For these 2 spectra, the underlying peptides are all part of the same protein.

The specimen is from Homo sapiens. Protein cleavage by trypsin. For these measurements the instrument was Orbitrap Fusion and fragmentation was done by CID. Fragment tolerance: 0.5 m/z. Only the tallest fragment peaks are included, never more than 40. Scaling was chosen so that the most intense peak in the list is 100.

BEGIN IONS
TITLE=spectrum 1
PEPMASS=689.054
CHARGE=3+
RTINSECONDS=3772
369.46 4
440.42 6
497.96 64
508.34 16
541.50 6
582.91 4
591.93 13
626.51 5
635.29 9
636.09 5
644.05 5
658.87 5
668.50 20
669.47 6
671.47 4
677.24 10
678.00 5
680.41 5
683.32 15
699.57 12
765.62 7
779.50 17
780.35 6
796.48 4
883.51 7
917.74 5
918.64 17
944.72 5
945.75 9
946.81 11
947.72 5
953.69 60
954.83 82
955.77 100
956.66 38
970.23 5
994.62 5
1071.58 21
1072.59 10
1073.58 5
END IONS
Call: [TMTpro]-K[TMTpro]AADSTSQC[Carbamidomethyl]GK[TMTpro] (99%)
Identified fragments: 497.96 b(4)²⁺ | 1071.58 y(7) | 668.50 y(3) | 779.50 b(9)²⁺ or y(4)-NH3 | 508.34 y(2) | 683.32 precursor-H2O³⁺ | 591.93 b(6)²⁺ | 699.57 b(8)²⁺ | 1072.59 y(7) isotope | 635.29 b(7)²⁺ | 883.51 y(5) | 440.42 b(3)²⁺ | 669.47 y(3) isotope | 541.50 b(5)²⁺ | 626.51 b(7)-H2O²⁺ | 994.62 b(4) | 369.46 b(1)²⁺ | 582.91 b(6)-H2O²⁺ | 796.48 y(4)

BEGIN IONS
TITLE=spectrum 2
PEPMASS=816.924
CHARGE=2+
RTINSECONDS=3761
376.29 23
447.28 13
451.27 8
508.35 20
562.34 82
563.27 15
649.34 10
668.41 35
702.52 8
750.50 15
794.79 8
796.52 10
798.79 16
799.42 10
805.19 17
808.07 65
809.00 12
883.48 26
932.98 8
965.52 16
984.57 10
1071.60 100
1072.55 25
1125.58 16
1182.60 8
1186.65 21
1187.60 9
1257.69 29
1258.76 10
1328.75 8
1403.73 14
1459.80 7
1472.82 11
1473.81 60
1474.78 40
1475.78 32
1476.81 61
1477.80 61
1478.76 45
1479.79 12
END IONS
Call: [TMTpro]-AADSTSQC[Carbamidomethyl]GK[TMTpro] (99%)
Identified fragments: 1071.60 y(7) | 562.34 b(3) | 808.07 precursor-H2O²⁺ | 668.41 y(3) | 1257.69 y(9) | 883.48 y(5) | 1072.55 y(7) isotope | 376.29 b(1) | 1186.65 y(8) | 508.35 y(2) | 965.52 b(7) | 1125.58 b(8) | 563.27 b(3) isotope | 750.50 b(5) | 447.28 b(2) | 984.57 y(6) | 796.52 y(4) | 649.34 b(4) | 1258.76 y(9) isotope | 1187.60 y(8) isotope | 1182.60 b(9) | 451.27 y(1)

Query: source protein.
Activating transcription factor 7-interacting protein 1 (ATF7IP, Q6VMQ6).

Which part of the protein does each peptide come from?
KAADSTSQCGK (947-957), AADSTSQCGK (948-957).

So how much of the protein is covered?
11 of its 1270 residues (1%).